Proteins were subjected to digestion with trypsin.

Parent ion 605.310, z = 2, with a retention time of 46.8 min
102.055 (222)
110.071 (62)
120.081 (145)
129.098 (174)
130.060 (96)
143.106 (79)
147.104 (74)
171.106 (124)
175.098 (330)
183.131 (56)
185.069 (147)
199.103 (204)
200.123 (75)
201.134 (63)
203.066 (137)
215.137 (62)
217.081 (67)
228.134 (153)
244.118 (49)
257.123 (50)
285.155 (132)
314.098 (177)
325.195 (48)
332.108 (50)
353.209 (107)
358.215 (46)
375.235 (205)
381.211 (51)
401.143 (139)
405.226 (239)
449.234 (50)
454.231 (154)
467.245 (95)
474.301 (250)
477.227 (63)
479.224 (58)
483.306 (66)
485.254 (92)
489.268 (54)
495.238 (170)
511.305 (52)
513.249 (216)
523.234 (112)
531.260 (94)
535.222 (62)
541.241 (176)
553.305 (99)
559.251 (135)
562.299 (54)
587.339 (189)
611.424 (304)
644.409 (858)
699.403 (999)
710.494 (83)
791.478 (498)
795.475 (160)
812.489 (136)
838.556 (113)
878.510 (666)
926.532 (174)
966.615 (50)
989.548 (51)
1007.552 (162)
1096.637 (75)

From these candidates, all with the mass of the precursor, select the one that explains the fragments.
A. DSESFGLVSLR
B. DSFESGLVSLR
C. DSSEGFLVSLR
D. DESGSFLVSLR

Candidate A: DSESFGLVSLR. The number of matched b and y ions is 8 for A, 5 for B, 5 for C and 4 for D.

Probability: 0.99
Labelled peaks:
* 375.235 = y3
* 474.301 = y4
* 644.409 = y6
* 791.478 = y7
* 878.510 = y8
* 1007.552 = y9
* 203.066 = b2
* 332.108 = b3
* 989.548 = y9-H2O
* 314.098 = b3-H2O
* 102.055 = immonium E
* 120.081 = immonium F